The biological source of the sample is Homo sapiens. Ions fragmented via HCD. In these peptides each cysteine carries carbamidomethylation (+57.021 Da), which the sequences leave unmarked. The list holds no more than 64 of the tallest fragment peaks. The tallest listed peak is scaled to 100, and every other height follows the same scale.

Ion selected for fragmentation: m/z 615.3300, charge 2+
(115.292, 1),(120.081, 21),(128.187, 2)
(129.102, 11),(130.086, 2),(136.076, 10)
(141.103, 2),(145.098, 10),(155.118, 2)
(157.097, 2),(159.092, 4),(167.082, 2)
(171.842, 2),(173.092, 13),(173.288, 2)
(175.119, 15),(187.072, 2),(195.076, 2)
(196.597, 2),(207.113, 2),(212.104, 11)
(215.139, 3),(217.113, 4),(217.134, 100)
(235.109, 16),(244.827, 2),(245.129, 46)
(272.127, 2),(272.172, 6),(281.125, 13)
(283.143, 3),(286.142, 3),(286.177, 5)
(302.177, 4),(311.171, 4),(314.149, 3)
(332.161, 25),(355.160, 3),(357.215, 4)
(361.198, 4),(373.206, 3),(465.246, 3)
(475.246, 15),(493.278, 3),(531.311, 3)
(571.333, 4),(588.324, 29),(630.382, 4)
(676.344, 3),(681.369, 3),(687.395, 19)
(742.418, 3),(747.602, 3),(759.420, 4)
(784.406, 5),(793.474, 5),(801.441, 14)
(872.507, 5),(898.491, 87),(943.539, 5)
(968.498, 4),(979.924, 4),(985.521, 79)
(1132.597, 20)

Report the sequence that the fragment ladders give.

The neutral mass is 1228.645 Da for the 2+ precursor at m/z 615.3300.

The y series is read from the C-terminus and starts from water plus a proton (19.018):
y1 175.119: +156.101 = R
y2 361.198: +186.079 = W
y3 475.246: +114.048 = N
y4 588.324: +113.078 = L/I
y5 687.395: +99.071 = V
y6 801.441: +114.046 = N
y7 898.491: +97.050 = P
y8 985.521: +87.030 = S
y9 1132.597: +147.076 = F
Between the last y ion and the whole peptide (MH+): 97.06 = P

b series, N-terminal end first, starting from the mass of a proton (1.007):
b2 245.129: +244.122 = a gap that could be F + P, or L/I + M
b3 332.161: +87.032 = S

PFSPNVLNWR matches; calculated mass 1228.635 Da. The masses do not tell L from I, so that choice is not read from the ladders.

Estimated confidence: 0.90
Annotation: y(1) +R (175.119), y(2) +W (361.198), y(3) +N (475.246), y(4) +L (588.324), y(5) +V (687.395), y(6) +N (801.441), y(7) +P (898.491), y(8) +S (985.521), y(9) +F (1132.597), b(2) +PF (245.129), b(3) +S (332.161), y(6)-NH3 (784.406), y(8)-NH3 (968.498), b(3)-H2O (314.149), a(2) (217.134), internal FS-CO (207.113), internal PN (212.104), internal FS (235.109), internal PNV (311.171), imm(F) (120.081), imm(W) (159.092)